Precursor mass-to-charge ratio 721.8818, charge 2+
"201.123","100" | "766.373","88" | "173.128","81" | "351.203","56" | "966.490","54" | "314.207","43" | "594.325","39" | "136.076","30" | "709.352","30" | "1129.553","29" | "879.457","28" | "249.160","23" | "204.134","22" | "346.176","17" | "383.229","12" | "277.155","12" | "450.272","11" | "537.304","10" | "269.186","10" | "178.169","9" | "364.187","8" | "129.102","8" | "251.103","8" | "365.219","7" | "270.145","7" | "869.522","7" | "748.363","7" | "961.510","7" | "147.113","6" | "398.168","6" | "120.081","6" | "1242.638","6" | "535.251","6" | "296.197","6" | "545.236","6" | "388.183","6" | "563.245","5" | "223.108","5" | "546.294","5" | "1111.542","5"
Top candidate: SILYSAGEFQ(+0.98)KAK
Posterior probability: 0.75
Fragment matches: 147.113 is y1; 879.457 is y8; 966.490 is y9; 1129.553 is y10; 1242.638 is y11; 201.123 is b2; 314.207 is b3; 129.102 is y1-H2O; 1111.542 is y10-H2O; 296.197 is b3-H2O; 546.294 is b5-H2O; 173.128 is a2; 223.108 is YS-CO internal; 249.160 is LY-CO internal; 251.103 is YS internal; 277.155 is LY internal; 346.176 is LYS-H2O internal; 364.187 is LYS internal; 120.081 is imm F; 136.076 is imm Y

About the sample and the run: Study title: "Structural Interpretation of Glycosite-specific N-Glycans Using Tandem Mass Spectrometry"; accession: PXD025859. Sample conditions: organism: Mus musculus; material: brain; treatment: untreated; extract: C18 desalting, MAX then HILIC glycopeptide enrichment. Digestion of the proteins employed trypsin. Spectra were acquired by HCD fragmentation; the instrument was Orbitrap Fusion Lumos.